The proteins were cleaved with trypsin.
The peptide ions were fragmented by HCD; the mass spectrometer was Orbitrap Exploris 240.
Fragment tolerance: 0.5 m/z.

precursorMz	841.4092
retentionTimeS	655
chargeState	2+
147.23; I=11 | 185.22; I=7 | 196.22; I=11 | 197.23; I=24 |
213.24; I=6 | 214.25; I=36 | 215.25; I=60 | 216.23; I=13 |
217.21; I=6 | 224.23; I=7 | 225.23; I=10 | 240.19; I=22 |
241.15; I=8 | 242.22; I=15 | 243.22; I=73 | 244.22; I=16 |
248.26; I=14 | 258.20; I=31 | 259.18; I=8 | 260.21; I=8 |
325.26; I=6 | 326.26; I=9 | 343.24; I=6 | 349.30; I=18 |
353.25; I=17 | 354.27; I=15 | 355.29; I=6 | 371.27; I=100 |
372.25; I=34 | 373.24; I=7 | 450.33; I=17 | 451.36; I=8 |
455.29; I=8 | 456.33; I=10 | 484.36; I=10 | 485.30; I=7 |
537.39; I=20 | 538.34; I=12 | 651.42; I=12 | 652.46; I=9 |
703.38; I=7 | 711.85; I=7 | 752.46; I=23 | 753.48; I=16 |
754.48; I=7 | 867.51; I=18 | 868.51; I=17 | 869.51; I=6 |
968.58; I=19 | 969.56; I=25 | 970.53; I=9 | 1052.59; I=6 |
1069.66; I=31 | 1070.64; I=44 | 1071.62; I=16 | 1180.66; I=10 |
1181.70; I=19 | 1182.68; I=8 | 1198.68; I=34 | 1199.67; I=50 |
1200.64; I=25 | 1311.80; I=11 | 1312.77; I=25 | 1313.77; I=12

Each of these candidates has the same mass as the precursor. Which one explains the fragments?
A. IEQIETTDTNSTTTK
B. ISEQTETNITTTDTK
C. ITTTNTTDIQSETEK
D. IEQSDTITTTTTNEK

The answer is A. b and y ions with a match: 15 for A, 2 for B, 2 for C and 4 for D.

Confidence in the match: 99%
Explained peaks:
| m/z | ion |
|---|---|
| 147.23 | y1 |
| 215.25 | a2 |
| 225.23 | b2-H2O |
| 243.22 | b2 |
| 248.26 | y2 |
| 343.24 | a3 |
| 349.30 | y3 |
| 353.25 | b3-H2O |
| 371.27 | b3 |
| 372.25 | b3 isotope |
| 450.33 | y4 |
| 456.33 | a4 |
| 484.36 | b4 |
| 537.39 | y5 |
| 651.42 | y6 |
| 752.46 | y7 |
| 867.51 | y8 |
| 968.58 | y9 |
| 1052.59 | y10-NH3 |
| 1069.66 | y10 |
| 1180.66 | y11-H2O |
| 1181.70 | y11-NH3 |
| 1182.68 | y11-NH3 isotope |
| 1198.68 | y11 |
| 1311.80 | y12 |